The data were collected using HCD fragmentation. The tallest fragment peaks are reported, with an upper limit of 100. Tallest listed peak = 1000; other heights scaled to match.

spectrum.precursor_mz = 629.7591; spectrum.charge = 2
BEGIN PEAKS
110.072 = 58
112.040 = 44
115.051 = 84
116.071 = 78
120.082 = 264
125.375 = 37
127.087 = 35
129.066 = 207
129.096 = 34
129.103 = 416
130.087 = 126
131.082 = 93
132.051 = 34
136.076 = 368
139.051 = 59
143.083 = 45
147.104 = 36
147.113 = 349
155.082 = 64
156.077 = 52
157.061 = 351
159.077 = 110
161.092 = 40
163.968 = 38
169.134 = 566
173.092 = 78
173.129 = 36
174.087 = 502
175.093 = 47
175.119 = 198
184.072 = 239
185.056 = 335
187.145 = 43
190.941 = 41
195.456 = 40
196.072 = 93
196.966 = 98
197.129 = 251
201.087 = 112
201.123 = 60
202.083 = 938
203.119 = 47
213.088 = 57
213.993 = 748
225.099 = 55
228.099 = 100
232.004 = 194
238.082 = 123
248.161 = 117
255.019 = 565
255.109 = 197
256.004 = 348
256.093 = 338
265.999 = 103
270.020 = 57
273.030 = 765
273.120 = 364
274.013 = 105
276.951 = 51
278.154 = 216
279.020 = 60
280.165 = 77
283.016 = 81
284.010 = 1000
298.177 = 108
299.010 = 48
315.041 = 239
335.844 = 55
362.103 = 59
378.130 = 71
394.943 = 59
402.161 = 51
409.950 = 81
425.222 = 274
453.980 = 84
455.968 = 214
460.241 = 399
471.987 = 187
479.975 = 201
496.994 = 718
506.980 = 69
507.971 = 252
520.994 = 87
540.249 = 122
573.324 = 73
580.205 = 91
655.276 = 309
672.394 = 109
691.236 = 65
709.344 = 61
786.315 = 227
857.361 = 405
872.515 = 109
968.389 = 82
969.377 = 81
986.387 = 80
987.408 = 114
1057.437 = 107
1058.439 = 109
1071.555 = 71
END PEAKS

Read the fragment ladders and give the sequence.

The precursor, m/z 629.7591 with charge state 2+, has neutral mass 1257.504 Da.

Start at 19.018 (water plus a proton) and follow the y series from the C-terminus:
y1 147.113: +128.095 = K
y2 278.154: +131.041 = M
y3 425.222: +147.068 = F
y4 540.249: +115.027 = D
y5 655.276: +115.027 = D
y6 786.315: +131.039 = M
y7 857.361: +71.046 = A
y8 986.387: +129.026 = E
y9 1057.437: +71.050 = A
From: last y ion; to: whole peptide (MH+); difference: 201.07 = possibly N + S

The b-ion series, read from the N-terminus, with a start of 1.007 (one proton):
b2 202.083: +201.076 = possibly N + S
b3 273.120: +71.037 = A
b4 402.161: +129.041 = E

Partial sequence: [201.076]AEAMDDFMK.

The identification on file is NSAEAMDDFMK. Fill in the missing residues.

201.076: NS, 201.075 by calculation
The peptide's calculated mass is 1257.501 Da.

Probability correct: 99%
Fragment matches:
m/z 147.11: y_1
m/z 278.15: y_2
m/z 425.22: y_3
m/z 540.25: y_4
m/z 655.28: y_5
m/z 786.32: y_6
m/z 857.36: y_7
m/z 986.39: y_8
m/z 1057.44: y_9
m/z 202.08: b_2
m/z 273.12: b_3
m/z 402.16: b_4
m/z 129.10: y_1-H2O
m/z 130.09: y_1-NH3
m/z 968.39: y_8-H2O
m/z 969.38: y_8-NH3
m/z 184.07: b_2-H2O
m/z 185.06: b_2-NH3
m/z 255.11: b_3-H2O
m/z 256.09: b_3-NH3
m/z 174.09: a_2
m/z 362.10: internal MDD
m/z 378.13: internal DDF
m/z 120.08: F immonium
m/z 1058.44: y_9 isotope